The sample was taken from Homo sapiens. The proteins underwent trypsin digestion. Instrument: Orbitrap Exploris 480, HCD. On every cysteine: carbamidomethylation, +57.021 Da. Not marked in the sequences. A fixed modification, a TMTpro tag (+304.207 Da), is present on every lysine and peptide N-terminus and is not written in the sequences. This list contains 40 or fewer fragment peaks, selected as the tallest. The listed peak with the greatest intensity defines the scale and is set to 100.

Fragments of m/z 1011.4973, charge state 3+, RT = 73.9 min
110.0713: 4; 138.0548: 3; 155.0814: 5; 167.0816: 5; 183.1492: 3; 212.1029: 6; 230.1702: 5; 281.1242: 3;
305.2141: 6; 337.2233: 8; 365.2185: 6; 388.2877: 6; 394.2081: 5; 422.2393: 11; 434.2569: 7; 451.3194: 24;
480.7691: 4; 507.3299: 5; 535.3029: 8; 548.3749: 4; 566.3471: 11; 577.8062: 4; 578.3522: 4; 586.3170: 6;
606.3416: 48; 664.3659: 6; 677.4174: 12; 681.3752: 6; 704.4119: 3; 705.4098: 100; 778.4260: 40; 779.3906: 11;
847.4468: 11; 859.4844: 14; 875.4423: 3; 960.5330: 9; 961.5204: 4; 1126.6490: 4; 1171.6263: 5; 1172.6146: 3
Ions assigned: 451.32 y(1), 566.35 y(2), 681.38 y(3), 778.43 y(4), 434.26 b(1), 535.30 b(2), 606.34 b(3), 705.41 b(4), 859.48 b(6), 1126.65 b(9), 847.45 y(5)-H3PO4, 960.53 y(6)-H3PO4, 480.77 y(6)-H3PO4(2+), 1171.63 y(8)-H3PO4, 586.32 y(8)-H3PO4(2+), 578.35 a(3), 677.42 a(4), 155.08 internal-PG, 212.10 internal-PN, 365.22 internal-PGPL, 422.24 internal-PGPLG, 305.21 tag ion
Peptide: ETAVPGPLGIEDIS[Phospho]PNLS[Phospho]PDDK [99%]
Formula: C114[13C]14H210N26[15N]4O49P2
Theoretical neutral mass: 3031.4689 Da
Precursor mass error: +0.4 ppm
Share of listed intensity explained: 80%
Cleavages seen: 10 of 21
Protein match: TP53-binding protein 1 (TP53BP1, Q12888)
Position in protein: 1413-1434
Organism: Homo sapiens
Observed mass: 3031.470 Da